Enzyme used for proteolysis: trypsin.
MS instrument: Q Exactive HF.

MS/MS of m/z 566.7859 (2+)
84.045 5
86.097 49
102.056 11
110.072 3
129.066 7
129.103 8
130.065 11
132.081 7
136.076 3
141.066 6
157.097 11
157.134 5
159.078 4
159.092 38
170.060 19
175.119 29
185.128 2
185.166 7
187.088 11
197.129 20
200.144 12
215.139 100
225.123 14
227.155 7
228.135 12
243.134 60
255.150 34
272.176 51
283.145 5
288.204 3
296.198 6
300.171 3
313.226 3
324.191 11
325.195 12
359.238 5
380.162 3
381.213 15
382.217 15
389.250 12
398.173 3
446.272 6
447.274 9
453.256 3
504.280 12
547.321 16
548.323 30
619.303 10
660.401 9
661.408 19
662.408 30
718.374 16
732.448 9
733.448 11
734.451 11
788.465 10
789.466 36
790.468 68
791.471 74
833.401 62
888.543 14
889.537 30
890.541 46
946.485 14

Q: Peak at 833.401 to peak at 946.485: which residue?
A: The gap equals 113.084 and corresponds to leucine or isoleucine (L/I), which has a residue mass of 113.084.

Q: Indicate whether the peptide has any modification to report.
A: No modification to report.

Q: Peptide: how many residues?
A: 9 amino acid residues.

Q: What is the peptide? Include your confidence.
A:
1. WIDVDDTLR, firm

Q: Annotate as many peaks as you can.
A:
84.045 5 none
86.097 49 immonium L/I
102.056 11 none
110.072 3 none
129.066 7 none
129.103 8 none
130.065 11 none
132.081 7 none
136.076 3 none
141.066 6 none
157.097 11 none
157.134 5 none
159.078 4 none
159.092 38 immonium W
170.060 19 none
175.119 29 y1
185.128 2 none
185.166 7 none
187.088 11 none
197.129 20 none
200.144 12 none
215.139 100 none
225.123 14 none
227.155 7 none
228.135 12 none
243.134 60 none
255.150 34 none
272.176 51 a2
283.145 5 none
288.204 3 y2
296.198 6 none
300.171 3 b2
313.226 3 none
324.191 11 none
325.195 12 none
359.238 5 none
380.162 3 none
381.213 15 none
382.217 15 none
389.250 12 y3
398.173 3 none
446.272 6 none
447.274 9 none
453.256 3 none
504.280 12 y4
547.321 16 none
548.323 30 none
619.303 10 y5
660.401 9 none
661.408 19 none
662.408 30 none
718.374 16 y6
732.448 9 none
733.448 11 none
734.451 11 none
788.465 10 none
789.466 36 none
790.468 68 none
791.471 74 none
833.401 62 y7
888.543 14 none
889.537 30 none
890.541 46 none
946.485 14 y8
Further peaks fit a co-eluting peptide: ELVGAITSAIR (2+, m/z 565.33): b2 243.13, y3 359.24, y4 446.27, y5 547.32, y6 660.40, y8 788.47